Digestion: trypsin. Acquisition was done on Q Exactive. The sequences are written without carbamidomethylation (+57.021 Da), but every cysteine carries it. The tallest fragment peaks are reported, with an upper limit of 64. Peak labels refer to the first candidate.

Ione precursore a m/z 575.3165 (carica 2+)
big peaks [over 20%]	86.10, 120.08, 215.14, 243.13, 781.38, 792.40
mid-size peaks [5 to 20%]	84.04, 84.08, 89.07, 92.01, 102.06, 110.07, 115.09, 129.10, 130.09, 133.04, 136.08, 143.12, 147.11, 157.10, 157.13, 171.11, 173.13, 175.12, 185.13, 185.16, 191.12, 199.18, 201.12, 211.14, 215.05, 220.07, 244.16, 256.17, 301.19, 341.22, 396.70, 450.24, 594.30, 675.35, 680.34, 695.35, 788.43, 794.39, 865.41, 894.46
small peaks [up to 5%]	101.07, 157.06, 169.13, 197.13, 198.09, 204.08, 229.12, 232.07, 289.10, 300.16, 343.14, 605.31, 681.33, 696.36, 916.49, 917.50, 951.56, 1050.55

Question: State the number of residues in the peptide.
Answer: 11 residues.

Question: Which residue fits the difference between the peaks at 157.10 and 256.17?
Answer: For a gap of 99.07, the match is valine (V), with residue mass 99.07.

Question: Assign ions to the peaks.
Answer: y1 175.12, y4 450.24, y6 680.34, y7 781.38, y8 894.46, y10 1050.55, b2 157.10, b3 256.17, a2 129.10, Imm-E-H2O 84.04, Imm-L/I 86.10, Imm-E 102.06, Imm-F 120.08

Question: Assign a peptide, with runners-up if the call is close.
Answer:
1. VGVITTEAGFR: almost certain, 99%

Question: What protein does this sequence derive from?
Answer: Uncharacterized protein (PANT1444_LOCUS9088, A0A7S0HJG8), residues 36 to 46.

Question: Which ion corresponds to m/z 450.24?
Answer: The peak at m/z 450.24 is assigned to y4, which represents the last 4 residues (AGFR), charge 1+.

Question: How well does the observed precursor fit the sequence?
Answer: Against the calculated m/z of 575.3168, the error is -0.5 ppm.